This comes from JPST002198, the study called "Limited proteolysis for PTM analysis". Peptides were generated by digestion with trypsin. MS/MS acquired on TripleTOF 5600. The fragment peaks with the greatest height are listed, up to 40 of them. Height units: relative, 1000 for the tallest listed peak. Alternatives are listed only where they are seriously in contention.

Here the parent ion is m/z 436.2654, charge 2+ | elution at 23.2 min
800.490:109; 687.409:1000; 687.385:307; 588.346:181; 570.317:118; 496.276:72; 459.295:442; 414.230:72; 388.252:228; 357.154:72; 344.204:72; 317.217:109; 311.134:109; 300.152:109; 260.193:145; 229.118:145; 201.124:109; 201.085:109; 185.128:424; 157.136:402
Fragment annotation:
687.409: y7
459.295: y5
185.128: b2
157.136: a2
388.252: y4
588.346: y6
229.118: VE internal
260.193: y2
570.317: y6-18
201.085: EA internal
201.124: VE-28 internal
300.152: VEA internal
317.217: y3
800.490: y8
344.204: y7^2
First choice: AIVEAAGLK [0.99]
Modifications: none
Molecular formula: C39H70N10O12
Explained intensity: 85%
Bonds covered: 7 of 8
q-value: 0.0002
From protein: 2-iminobutanoate/2-iminopropanoate deaminase (ridA, P0AF93)
Taxon: Escherichia coli
Measured neutral mass: 870.516 Da